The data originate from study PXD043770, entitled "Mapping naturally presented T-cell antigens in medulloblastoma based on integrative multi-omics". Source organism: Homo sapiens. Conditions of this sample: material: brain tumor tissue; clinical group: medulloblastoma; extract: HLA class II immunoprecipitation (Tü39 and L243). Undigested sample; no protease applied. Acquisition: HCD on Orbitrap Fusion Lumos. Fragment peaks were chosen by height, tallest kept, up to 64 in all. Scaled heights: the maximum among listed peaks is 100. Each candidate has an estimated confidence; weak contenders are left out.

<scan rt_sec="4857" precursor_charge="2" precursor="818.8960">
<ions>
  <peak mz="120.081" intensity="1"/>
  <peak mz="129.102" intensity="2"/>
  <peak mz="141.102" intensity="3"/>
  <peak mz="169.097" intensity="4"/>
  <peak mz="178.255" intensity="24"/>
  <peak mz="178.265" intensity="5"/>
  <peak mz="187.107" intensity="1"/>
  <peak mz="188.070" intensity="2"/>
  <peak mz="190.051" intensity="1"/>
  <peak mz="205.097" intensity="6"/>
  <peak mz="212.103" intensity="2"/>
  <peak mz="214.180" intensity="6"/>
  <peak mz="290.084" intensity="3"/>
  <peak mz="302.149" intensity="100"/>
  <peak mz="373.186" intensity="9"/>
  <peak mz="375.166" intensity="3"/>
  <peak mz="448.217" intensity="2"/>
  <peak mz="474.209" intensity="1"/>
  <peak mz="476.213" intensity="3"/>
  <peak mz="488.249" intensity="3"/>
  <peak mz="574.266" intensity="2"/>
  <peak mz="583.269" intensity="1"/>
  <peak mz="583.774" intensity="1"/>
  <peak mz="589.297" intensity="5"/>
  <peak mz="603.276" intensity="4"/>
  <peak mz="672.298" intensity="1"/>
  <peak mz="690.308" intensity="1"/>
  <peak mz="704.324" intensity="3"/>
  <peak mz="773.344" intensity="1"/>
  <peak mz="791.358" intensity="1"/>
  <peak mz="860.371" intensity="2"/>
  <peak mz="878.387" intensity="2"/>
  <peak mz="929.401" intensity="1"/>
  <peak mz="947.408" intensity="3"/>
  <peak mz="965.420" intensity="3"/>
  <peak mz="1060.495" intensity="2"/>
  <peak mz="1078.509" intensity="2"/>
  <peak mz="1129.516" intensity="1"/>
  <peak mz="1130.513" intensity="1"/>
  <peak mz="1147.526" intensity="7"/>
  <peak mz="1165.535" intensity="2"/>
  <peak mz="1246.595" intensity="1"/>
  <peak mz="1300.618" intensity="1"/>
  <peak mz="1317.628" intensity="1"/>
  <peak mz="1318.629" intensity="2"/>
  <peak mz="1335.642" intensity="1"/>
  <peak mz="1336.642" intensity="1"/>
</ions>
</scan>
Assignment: TPNYIDSSSLSVAPW
Posterior probability: 99%
Mods: none | Molecular formula: C74H109N17O25 | Calculated monoisotopic mass: 1635.7781 Da | Precursor error: -0.4 ppm | Intensity explained: 76% | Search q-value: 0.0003 | Protein match: GDNF family receptor alpha-1 (GFRA1, P56159) | Order not fixed by the main ion series: T1-Y4
Assigned peaks: 205.097 y1; 302.149 y2; 373.186 y3; 476.213 b4; 589.297 b5; 704.324 b6; 791.358 b7; 878.387 b8; 965.420 b9; 1078.509 b10; 1165.535 b11; 1335.642 b13; 773.344 b7-18; 860.371 b8-18; 947.408 b9-18; 1060.495 b10-18; 1147.526 b11-18; 1246.595 b12-18; 1317.628 b13-18; 448.217 a4; 141.102 internal-AP-28; 169.097 internal-AP; 187.107 internal-SV; 212.103 internal-PN; 375.166 internal-PNY; 488.249 internal-PNYI; 603.276 internal-PNYID; 690.308 internal-PNYIDS; 1318.629 b13-18 M+1; 1336.642 b13 M+1